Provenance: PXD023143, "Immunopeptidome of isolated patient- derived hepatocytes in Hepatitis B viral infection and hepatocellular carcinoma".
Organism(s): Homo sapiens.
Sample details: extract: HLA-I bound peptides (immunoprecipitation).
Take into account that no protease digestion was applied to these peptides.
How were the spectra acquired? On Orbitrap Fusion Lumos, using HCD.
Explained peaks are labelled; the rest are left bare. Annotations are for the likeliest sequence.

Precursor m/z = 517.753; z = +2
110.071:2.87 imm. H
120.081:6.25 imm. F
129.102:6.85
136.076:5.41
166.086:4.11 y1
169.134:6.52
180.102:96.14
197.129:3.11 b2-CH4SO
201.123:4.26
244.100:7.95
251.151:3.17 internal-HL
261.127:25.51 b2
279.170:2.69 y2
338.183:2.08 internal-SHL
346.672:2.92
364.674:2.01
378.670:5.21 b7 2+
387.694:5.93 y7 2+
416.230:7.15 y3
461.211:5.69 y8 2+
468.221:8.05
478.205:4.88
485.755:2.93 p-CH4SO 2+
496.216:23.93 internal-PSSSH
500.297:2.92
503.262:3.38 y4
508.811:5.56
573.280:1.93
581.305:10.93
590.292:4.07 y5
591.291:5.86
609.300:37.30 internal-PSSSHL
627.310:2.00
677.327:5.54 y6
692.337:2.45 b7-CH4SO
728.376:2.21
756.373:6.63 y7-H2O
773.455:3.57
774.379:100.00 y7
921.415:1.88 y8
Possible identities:
* IM[+15.9949]PSSSHLF (secure, 99%)
Modified residues: oxidation on M2; Share of listed intensity explained: 59%; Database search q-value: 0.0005; Organism: Homo sapiens; Neutral mass: 1033.491 Da; Order not shown by the fragments: none